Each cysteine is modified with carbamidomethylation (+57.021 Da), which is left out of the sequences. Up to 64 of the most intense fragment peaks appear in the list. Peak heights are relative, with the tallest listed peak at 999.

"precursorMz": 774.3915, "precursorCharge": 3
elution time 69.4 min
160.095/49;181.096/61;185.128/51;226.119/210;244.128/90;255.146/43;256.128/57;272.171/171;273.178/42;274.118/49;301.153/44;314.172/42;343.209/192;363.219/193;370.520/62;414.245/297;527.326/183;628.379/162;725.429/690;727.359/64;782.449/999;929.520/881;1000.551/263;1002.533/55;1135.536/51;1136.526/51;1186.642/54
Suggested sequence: ATALETSAAGFDWAFGPTLAAPR
Confidence in the match: almost certain
Chemical formula: C106H157N27O32 | Calculated monoisotopic mass: 2320.1488 Da | Bond coverage: 11 of 22 | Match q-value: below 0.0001 | Observed mass: 2320.153 Da | Residues whose order the peaks leave open: A1-A3, L4-D12, P22-R23
Ion assignments: y2 at 272.17, y3 at 343.21, y4 at 414.25, y5 at 527.33, y6 at 628.38, y7 at 725.43, y7^2+ at 363.22, y8 at 782.45, y9 at 929.52, y10 at 1000.55, y11 at 1186.64, b3 at 244.13, b12 at 1135.54, y2-NH3 at 255.15, b3-H2O at 226.12, b8-H2O at 727.36, internal-AL at 185.13, internal-GPT at 256.13, internal-ALE at 314.17

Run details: The sample was sourced from Caulobacter vibrioides. Conditions of this sample: strain: NA1000 derivative; material: cells; extract: anti-FLAG co-immunoprecipitation after formaldehyde crosslinking. Digestion of the proteins employed trypsin. Peptides were fragmented with HCD and the spectra were recorded on Q Exactive Plus.